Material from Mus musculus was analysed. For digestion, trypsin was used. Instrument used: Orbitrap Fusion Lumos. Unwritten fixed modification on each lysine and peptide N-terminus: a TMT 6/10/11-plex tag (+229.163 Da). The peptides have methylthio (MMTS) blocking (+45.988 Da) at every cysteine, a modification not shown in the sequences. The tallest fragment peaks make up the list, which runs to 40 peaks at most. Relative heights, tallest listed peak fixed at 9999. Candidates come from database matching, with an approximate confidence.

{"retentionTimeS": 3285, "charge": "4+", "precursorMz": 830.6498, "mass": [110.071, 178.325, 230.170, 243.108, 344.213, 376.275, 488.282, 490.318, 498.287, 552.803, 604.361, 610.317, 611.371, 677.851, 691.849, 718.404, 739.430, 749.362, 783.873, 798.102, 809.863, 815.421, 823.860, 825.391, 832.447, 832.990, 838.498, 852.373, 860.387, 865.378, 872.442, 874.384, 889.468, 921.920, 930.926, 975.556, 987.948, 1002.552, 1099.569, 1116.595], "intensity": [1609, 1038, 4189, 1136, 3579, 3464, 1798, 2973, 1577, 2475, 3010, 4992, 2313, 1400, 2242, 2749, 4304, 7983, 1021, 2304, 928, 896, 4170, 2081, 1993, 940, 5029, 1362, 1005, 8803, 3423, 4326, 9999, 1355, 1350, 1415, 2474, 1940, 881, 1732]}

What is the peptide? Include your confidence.
NPGIQVHEDYDCTLNQTNIGNNNNK
Confidence: firm, 99%
Other candidates: none

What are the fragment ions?
- 376.28: y_1
- 490.32: y_2
- 604.36: y_3
- 718.40: y_4
- 832.45: y_5
- 889.47: y_6
- 1002.55: y_7
- 1116.60: y_8
- 344.21: b_1
- 498.29: b_3
- 611.37: b_4
- 739.43: b_5
- 838.50: b_6
- 975.56: b_7
- 488.28: b_7++
- 552.80: b_8++
- 610.32: b_9++
- 691.85: b_10++
- 749.36: b_11++
- 823.86: b_12++
- 874.38: b_13++
- 930.93: b_14++
- 987.95: b_15++
- 815.42: y_5-NH3
- 872.44: y_6-NH3
- 1099.57: y_8-NH3
- 865.38: b_13-H2O++
- 921.92: b_14-H2O++
- 243.11: internal NQ
- 110.07: immonium H
- 230.17: intact tag

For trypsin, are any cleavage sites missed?
None.

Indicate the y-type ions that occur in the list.
y1, y2, y3, y4, y5, y6, y7 and y8.

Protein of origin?
Protein mono-ADP-ribosyltransferase PARP3 (Parp3, Q3ULW8), residues 55 to 79.